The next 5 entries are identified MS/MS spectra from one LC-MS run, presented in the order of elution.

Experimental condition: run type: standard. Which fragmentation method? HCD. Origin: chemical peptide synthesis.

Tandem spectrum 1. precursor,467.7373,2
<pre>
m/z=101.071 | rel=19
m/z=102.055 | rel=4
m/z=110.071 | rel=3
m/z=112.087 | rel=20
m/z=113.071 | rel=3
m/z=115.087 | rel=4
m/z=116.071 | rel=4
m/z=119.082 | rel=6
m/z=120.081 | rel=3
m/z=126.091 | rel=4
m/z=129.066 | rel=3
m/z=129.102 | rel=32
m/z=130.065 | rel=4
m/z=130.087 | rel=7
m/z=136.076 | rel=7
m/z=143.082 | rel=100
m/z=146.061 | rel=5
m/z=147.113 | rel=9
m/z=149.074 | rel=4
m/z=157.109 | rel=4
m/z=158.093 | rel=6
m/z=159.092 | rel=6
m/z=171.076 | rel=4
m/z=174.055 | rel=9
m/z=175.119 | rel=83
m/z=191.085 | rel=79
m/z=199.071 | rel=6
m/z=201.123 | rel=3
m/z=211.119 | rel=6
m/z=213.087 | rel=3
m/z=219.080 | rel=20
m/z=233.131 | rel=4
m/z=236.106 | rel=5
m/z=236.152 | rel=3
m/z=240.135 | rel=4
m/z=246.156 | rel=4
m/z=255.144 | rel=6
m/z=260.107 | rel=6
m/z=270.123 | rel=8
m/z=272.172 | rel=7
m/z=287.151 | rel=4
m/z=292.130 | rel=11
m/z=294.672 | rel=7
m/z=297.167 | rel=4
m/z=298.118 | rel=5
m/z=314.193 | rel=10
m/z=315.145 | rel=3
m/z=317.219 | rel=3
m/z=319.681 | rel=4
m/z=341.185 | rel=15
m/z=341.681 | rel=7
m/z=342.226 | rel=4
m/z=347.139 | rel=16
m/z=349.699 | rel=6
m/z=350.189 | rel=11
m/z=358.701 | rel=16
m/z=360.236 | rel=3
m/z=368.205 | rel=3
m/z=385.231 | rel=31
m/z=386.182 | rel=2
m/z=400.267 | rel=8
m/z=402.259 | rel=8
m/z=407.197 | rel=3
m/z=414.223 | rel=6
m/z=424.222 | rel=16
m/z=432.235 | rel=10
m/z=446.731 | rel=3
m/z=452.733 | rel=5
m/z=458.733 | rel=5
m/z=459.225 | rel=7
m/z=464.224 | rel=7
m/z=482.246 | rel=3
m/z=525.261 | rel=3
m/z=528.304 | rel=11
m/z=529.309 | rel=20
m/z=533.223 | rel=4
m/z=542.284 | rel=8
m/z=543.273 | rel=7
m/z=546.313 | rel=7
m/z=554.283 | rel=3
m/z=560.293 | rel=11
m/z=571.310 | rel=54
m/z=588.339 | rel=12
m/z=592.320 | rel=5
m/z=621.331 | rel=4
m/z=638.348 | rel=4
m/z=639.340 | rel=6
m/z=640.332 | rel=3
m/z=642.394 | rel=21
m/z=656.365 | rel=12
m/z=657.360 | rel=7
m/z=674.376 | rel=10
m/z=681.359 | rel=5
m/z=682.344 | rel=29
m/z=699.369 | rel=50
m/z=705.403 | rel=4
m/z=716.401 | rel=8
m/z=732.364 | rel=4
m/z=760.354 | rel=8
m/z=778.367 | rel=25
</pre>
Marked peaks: 175.119 [y(1) +R], 402.259 [y(3) +AR], 588.339 [y(4) +W], 294.672 [y(4)++], 716.401 [y(5) +Q], 358.701 [y(5)++], 424.222 [y(6)++ +M], 219.080 [b(2) +SM], 347.139 [b(3) +Q], 533.223 [b(4) +W], 760.354 [b(6) +AR], 157.109 [y(1)-H2O], 158.093 [y(1)-NH3], 314.193 [y(2)-NH3], 385.231 [y(3)-NH3], 571.310 [y(4)-NH3], 699.369 [y(5)-NH3], 350.189 [y(5)-NH3++], 191.085 [a(2)], 732.364 [a(6)], 458.733 [parent-H2O++], 459.225 [parent-NH3++], 260.107 [MQ internal], 287.151 [QW-CO internal], 315.145 [QW internal], 386.182 [QWA internal], 414.223 [WAR internal], 542.284 [QWAR internal], 101.071 [imm(Q)], 112.087 [imm(R-NH3)], 159.092 [imm(W)]
Proposed peptide: SMQWARR
Probability correct: 0.95
Close rivals: none found
Measured neutral mass: 933.460 Da

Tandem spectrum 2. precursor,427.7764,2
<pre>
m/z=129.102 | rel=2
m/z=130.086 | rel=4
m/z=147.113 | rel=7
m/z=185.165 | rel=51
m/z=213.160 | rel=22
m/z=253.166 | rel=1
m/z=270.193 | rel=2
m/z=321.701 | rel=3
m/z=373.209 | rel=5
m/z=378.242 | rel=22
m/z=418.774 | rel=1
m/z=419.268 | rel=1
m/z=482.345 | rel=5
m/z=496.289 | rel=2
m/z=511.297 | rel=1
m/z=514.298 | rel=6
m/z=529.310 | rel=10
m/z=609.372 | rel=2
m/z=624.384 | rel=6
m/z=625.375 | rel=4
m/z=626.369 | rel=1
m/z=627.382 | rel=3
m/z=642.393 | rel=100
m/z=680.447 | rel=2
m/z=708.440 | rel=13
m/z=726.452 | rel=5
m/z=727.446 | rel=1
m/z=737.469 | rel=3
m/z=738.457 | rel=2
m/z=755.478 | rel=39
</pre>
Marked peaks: 147.113 [y(1) +K], 373.209 [y(3) +PE], 529.310 [y(4) +R], 642.393 [y(5) +L], 321.701 [y(5)++], 755.478 [y(6) +L], 378.242 [y(6)++], 213.160 [b(2) +VL], 482.345 [b(4) +LR], 708.440 [b(6) +PE], 129.102 [y(1)-H2O], 130.086 [y(1)-NH3], 511.297 [y(4)-H2O], 624.384 [y(5)-H2O], 737.469 [y(6)-H2O], 738.457 [y(6)-NH3], 185.165 [a(2)], 680.447 [a(6)], 418.774 [parent-H2O++], 419.268 [parent-NH3++], 270.193 [LR internal], 496.289 [LRPE internal]
Proposed peptide: VLLRPEK
Probability correct: 0.99
Close rivals: none found
Measured neutral mass: 853.538 Da

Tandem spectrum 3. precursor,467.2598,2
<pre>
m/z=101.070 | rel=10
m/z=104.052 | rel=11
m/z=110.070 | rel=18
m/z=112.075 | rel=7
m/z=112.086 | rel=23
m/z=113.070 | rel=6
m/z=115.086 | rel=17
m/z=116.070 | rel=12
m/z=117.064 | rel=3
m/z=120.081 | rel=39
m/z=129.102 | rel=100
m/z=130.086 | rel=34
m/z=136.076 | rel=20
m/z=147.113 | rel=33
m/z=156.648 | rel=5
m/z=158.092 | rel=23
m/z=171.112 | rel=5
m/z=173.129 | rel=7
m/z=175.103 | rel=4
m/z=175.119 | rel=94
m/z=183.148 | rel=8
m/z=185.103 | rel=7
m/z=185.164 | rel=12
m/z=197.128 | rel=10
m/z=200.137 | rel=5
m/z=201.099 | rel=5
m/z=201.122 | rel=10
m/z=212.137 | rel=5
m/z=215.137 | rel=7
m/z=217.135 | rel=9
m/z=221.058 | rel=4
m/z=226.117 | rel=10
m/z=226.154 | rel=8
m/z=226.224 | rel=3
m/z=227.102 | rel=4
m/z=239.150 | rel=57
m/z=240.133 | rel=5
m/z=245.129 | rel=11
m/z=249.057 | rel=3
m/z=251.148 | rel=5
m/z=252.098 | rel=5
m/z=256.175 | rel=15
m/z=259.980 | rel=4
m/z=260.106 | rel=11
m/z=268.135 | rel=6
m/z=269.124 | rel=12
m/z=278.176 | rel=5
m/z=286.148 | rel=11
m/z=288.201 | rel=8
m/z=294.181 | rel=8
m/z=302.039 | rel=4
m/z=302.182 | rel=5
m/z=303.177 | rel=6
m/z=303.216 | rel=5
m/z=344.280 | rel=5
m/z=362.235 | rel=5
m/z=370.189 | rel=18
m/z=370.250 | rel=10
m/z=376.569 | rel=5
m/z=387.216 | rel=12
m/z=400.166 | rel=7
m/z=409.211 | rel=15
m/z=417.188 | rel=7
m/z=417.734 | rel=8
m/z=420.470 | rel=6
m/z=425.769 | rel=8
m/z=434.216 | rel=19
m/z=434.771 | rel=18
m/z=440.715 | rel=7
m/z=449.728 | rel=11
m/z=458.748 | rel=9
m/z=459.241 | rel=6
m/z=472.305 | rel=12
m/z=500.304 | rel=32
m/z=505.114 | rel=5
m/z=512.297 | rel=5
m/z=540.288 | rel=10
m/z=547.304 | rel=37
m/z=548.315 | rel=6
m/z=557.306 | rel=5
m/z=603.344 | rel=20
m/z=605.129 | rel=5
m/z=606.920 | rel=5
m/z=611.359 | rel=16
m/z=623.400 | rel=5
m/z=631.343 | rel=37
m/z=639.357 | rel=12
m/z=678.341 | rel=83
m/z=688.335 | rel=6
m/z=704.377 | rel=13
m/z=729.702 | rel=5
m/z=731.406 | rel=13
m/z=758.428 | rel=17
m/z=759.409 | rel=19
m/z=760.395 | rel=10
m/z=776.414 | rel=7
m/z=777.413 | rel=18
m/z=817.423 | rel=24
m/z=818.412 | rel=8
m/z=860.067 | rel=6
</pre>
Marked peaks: 175.119 [y(1) +R], 303.177 [y(2) +Q], 434.216 [y(3) +M], 547.304 [y(4) +L], 678.341 [y(5) +M], 256.175 [b(2) +VR], 387.216 [b(3) +M], 500.304 [b(4) +L], 631.343 [b(5) +M], 759.409 [b(6) +Q], 158.092 [y(1)-NH3], 286.148 [y(2)-NH3], 417.188 [y(3)-NH3], 817.423 [y(6)-NH3], 409.211 [y(6)-NH3++], 239.150 [b(2)-NH3], 370.189 [b(3)-NH3], 472.305 [a(4)], 603.344 [a(5)], 731.406 [a(6)], 458.748 [parent-NH3++], 101.070 [imm(Q)], 104.052 [imm(M)], 112.086 [imm(R-NH3)]
Proposed peptide: VRMLMQR
Probability correct: 0.95
Close rivals: none found
Measured neutral mass: 932.505 Da

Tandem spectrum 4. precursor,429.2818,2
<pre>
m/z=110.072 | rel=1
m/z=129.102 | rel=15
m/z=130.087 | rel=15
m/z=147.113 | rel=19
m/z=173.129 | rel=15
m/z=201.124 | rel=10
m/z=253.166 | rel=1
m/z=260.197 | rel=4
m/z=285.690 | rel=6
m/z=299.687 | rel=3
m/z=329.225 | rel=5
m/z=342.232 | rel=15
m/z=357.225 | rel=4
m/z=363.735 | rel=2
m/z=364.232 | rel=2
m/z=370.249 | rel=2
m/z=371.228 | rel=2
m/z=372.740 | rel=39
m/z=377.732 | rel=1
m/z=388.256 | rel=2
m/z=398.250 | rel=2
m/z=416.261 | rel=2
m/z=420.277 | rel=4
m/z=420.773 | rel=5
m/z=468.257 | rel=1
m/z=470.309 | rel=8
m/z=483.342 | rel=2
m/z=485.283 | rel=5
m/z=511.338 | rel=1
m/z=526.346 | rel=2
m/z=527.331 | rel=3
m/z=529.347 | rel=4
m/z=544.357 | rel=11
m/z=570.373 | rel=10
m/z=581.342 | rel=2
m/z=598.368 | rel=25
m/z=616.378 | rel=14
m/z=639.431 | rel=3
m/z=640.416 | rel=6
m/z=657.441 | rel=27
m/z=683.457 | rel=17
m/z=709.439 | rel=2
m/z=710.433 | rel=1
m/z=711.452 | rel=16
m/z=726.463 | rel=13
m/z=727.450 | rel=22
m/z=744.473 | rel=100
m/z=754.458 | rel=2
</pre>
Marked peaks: 147.113 [y(1) +K], 260.197 [y(2) +L], 388.256 [y(3) +Q], 544.357 [y(4) +R], 657.441 [y(5) +I], 329.225 [y(5)++], 744.473 [y(6) +S], 372.740 [y(6)++], 201.124 [b(2) +IS], 470.309 [b(4) +IR], 598.368 [b(5) +Q], 299.687 [b(5)++], 711.452 [b(6) +L], 129.102 [y(1)-H2O], 130.087 [y(1)-NH3], 371.228 [y(3)-NH3], 526.346 [y(4)-H2O], 527.331 [y(4)-NH3], 640.416 [y(5)-NH3], 726.463 [y(6)-H2O], 727.450 [y(6)-NH3], 363.735 [y(6)-H2O++], 581.342 [b(5)-NH3], 173.129 [a(2)], 570.373 [a(5)], 683.457 [a(6)], 420.277 [parent-H2O++], 420.773 [parent-NH3++], 357.225 [SIR internal], 398.250 [IRQ internal], 485.283 [SIRQ internal], 511.338 [IRQL internal]
Proposed peptide: ISIRQLK
Probability correct: 0.99
Close rivals: none found
Measured neutral mass: 856.549 Da

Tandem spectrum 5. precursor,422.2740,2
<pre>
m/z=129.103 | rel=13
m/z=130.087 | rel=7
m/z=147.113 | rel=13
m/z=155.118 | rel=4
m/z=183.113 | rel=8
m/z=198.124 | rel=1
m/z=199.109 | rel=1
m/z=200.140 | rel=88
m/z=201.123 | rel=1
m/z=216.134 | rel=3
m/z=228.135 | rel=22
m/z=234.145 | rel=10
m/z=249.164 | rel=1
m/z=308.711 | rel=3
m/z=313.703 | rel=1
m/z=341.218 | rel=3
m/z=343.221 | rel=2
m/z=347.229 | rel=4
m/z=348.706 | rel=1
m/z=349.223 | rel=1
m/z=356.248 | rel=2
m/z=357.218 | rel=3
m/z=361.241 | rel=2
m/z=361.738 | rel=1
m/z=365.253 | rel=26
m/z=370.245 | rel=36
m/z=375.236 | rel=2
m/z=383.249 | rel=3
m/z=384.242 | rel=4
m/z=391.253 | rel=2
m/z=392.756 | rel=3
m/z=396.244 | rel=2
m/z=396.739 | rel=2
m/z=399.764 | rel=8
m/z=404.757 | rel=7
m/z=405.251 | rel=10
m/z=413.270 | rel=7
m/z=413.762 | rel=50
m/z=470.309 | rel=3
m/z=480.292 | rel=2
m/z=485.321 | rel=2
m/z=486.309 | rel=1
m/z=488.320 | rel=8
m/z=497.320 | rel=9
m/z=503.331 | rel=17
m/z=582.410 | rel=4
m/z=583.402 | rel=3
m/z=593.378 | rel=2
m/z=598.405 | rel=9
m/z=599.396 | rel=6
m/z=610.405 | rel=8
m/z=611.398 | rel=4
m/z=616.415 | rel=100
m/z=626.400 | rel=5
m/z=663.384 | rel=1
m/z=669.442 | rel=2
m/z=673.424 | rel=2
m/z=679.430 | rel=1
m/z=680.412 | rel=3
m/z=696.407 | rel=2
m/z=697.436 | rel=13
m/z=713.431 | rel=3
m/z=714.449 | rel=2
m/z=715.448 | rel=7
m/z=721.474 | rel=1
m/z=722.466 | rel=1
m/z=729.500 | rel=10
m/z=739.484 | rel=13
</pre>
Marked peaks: 147.113 [y(1) +K], 234.145 [y(2) +S], 347.229 [y(3) +I], 503.331 [y(4) +R], 616.415 [y(5) +L], 308.711 [y(5)++], 729.500 [y(6) +L], 365.253 [y(6)++], 228.135 [b(2) +NL], 341.218 [b(3) +L], 497.320 [b(4) +R], 249.164 [b(4)++], 610.405 [b(5) +I], 697.436 [b(6) +S], 349.223 [b(6)++], 129.103 [y(1)-H2O], 130.087 [y(1)-NH3], 216.134 [y(2)-H2O], 485.321 [y(4)-H2O], 486.309 [y(4)-NH3], 598.405 [y(5)-H2O], 356.248 [y(6)-H2O++], 480.292 [b(4)-NH3], 593.378 [b(5)-NH3], 679.430 [b(6)-H2O], 680.412 [b(6)-NH3], 200.140 [a(2)], 582.410 [a(5)], 669.442 [a(6)], 413.270 [parent-H2O++], 413.762 [parent-NH3++], 183.113 [IS-H2O internal], 201.123 [IS internal], 470.309 [LRIS internal]
Proposed peptide: NLLRISK
Probability correct: 0.99
Close rivals: none found
Measured neutral mass: 842.533 Da